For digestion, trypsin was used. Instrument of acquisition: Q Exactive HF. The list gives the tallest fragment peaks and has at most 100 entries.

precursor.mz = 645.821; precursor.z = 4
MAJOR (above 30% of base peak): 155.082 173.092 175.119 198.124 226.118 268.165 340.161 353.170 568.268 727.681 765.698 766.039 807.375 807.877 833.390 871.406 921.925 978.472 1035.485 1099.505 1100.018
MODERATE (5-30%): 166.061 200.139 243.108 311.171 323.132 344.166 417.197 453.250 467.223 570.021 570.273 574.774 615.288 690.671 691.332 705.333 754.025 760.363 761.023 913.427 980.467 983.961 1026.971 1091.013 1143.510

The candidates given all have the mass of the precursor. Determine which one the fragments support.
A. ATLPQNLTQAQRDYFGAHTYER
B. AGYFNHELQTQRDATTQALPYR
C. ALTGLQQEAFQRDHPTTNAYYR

The answer is ATLPQNLTQAQRDYFGAHTYER, option A.

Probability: 99%
Annotation: 175.119 (y1 +R), 467.223 (y3 +YE), 568.268 (y4 +T), 705.333 (y5 +H), 353.170 (y5++), 833.390 (y7 +GA), 417.197 (y7++), 980.467 (y8 +F), 1143.510 (y9 +Y), 807.375 (y13++), 871.406 (y14++ +Q), 921.925 (y15++ +T), 978.472 (y16++ +L), 1035.485 (y17++ +N), 690.671 (y17+++), 1099.505 (y18++ +Q), 765.698 (y19+++ +P), 173.092 (b2 +AT), 344.166 (y5-H2O++), 913.427 (y15-NH3++), 1026.971 (y17-NH3++), 1091.013 (y18-NH3++), 155.082 (b2-H2O), 268.165 (b3-H2O), 198.124 (internal-PQ-CO), 226.118 (internal-PQ), 243.108 (internal-QN), 340.161 (internal-PQN), 766.039 (y19+++ isotope), 807.877 (y13++ isotope)